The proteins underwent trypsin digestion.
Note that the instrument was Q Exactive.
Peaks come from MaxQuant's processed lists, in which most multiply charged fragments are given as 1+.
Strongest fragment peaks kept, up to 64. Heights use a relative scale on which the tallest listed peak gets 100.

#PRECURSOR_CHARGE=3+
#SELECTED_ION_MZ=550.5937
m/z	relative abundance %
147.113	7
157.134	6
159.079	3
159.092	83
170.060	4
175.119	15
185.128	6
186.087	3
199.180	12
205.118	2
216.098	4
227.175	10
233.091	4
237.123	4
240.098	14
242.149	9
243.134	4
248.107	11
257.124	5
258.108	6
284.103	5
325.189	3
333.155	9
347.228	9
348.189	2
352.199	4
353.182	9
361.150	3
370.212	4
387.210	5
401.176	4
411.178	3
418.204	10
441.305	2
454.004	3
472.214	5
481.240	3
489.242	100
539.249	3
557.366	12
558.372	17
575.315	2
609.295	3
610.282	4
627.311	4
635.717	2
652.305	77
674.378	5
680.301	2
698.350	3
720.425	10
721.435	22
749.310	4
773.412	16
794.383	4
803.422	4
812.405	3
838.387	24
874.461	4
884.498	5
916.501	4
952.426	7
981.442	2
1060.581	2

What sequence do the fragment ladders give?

The 3+ precursor at m/z 550.5937 corresponds to a neutral mass of 1648.759 Da.

In the y series, reading runs from the C-terminus and begins at water plus a proton (19.018):
y1 175.119: +156.101 = R
y3 418.204: +243.085 = a gap that fits D + Q, or E + N, or G + W (order open)
y4 489.242: +71.038 = A
y5 652.305: +163.063 = Y
y6 838.387: +186.082 = W
y7 952.426: +114.039 = N
Remaining mass between the last y ion and MH+: 697.34 = an open gap

For the b series, read from the N-terminus and start from a proton (1.007):
b2 257.124: +256.117 = perhaps Q + Q
b3 370.212: +113.088 = L/I
b5 627.311: +257.099 = a gap that fits A + W, or C(+57.02) + P, or E + Q (order open)
b6 698.350: +71.039 = A

Result: {256.117}L{257.099}ANWYA{243.085}R, incomplete where a mass is shown. Mass does not tell L from I, so L stands for either.

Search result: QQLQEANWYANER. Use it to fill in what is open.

QQ weighs 256.117, for the gap of 256.117.
QE weighs 257.101, for the gap of 257.099.
NE weighs 243.086, for the gap of 243.085.
Peptide mass: 1648.759 Da (calculated).

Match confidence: high
Fragment matches: 159.092 (immonium W); 175.119 (y1); 186.087 (int(AN)); 240.098 (b2-NH3); 242.149 (int(QL)); 257.124 (b2); 258.108 (int(QE)); 352.199 (b3-H2O); 353.182 (b3-NH3); 370.212 (b3); 401.176 (y3-NH3); 411.178 (y6-NH3++); 418.204 (y3); 472.214 (y4-NH3); 481.240 (b4-NH3); 489.242 (y4); 609.295 (b5-H2O); 610.282 (b5-NH3); 627.311 (b5); 652.305 (y5); 698.350 (b6); 794.383 (b7-H2O); 838.387 (y6); 952.426 (y7); 981.442 (b8-NH3)